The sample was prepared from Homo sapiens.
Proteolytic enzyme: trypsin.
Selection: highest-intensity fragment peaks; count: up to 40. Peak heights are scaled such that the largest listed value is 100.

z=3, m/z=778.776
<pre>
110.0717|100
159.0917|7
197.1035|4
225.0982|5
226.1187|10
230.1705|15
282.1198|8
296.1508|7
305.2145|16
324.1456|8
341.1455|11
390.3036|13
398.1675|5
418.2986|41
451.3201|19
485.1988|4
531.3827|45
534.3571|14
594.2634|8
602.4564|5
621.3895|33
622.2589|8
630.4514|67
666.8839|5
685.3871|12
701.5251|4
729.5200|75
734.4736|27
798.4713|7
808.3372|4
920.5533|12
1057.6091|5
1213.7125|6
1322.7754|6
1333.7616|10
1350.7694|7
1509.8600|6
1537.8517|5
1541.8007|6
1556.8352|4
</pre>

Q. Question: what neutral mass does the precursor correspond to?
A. It comes to 2333.306 Da, via (m/z − 1.00728) × 3.

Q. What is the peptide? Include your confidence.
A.
  (+304.21)-LLVVPQDGSHWLSM(+15.99)K(+304.21), high

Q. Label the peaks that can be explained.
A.
110.0717,H immonium
729.5200,b4
630.4514,b3
531.3827,b2
418.2986,b1
621.3895,y3-CH4SO
734.4736,y4-CH4SO
451.3201,y1
305.2145,intact tag
534.3571,y2-CH4SO
390.3036,a1
685.3871,y3
920.5533,y5-CH4SO
341.1455,internal-PQD
226.1187,internal-PQ
324.1456,internal-HW
282.1198,internal-GSH
622.2589,internal-PQDGSH
798.4713,y4
159.0917,W immonium
296.1508,internal-HW-CO
1350.7694,b10
1322.7754,a10
1541.8007,y11-CH4SO
1213.7125,b9
398.1675,internal-PQDG
602.4564,a3
1057.6091,y6-CH4SO
666.8839,b10-H2O²⁺
225.0982,internal-SH
197.1035,internal-SH-CO
701.5251,a4
485.1988,internal-PQDGS

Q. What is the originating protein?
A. UDP-glucuronosyltransferase 1A6 (UGT1A6, P19224), residues 29 to 43.

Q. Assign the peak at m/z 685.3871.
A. At m/z 685.3871: y3, corresponding to the last 3 residues (SMK), charge 1+.